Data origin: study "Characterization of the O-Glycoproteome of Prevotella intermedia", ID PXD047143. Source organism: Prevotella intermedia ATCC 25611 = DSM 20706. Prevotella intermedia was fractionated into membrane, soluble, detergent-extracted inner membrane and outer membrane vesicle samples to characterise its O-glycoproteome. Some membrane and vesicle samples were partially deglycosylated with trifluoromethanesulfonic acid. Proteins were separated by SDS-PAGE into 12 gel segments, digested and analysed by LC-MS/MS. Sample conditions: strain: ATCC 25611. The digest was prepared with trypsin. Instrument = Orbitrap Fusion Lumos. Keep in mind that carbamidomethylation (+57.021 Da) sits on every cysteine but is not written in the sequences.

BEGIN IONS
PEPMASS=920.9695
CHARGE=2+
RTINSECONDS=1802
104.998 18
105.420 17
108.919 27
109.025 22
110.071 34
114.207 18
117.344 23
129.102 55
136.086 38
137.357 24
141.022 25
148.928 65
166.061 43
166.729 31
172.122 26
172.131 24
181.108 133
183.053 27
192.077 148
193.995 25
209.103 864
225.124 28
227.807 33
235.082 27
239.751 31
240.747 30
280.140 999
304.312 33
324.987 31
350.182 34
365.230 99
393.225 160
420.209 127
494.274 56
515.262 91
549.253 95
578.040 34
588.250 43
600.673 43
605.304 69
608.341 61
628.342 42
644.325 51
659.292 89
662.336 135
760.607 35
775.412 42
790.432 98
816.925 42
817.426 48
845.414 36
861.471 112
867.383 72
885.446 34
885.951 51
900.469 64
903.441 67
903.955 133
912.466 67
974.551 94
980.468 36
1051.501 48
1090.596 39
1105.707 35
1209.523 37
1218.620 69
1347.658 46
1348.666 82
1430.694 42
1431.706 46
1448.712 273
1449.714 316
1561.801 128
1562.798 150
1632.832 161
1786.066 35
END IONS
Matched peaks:
y4: 420.209
y5: 549.253
y6: 662.336
y7: 790.432
y8: 861.471
y9: 974.551
y11: 1218.620
y12: 1347.658
y13: 1448.712
y14: 1561.801
y15: 1632.832
y15^2: 816.925
y16^2: 885.446
b2: 209.103
b3: 280.140
b4: 393.225
b5: 494.274
b8: 867.383
b9: 980.468
b10: 1051.501
y1-H2O: 129.102
y6-H2O: 644.325
y13-H2O: 1430.694
b6-H2O: 605.304
a2: 181.108
a4: 365.230
imm(H): 110.071
y15^2 M+1: 817.426
y16^2 M+1: 885.951
y13-H2O M+1: 1431.706
y13 M+1: 1449.714
y14 M+1: 1562.798
Shortlist:
1) AHAITEEDIAKLEGSEK	secure
Formula: C78H129N21O30 | Monoisotopic mass: 1839.9214 Da | Precursor error: +1.6 ppm | Order not shown by the fragments: E7-D8, G14-K17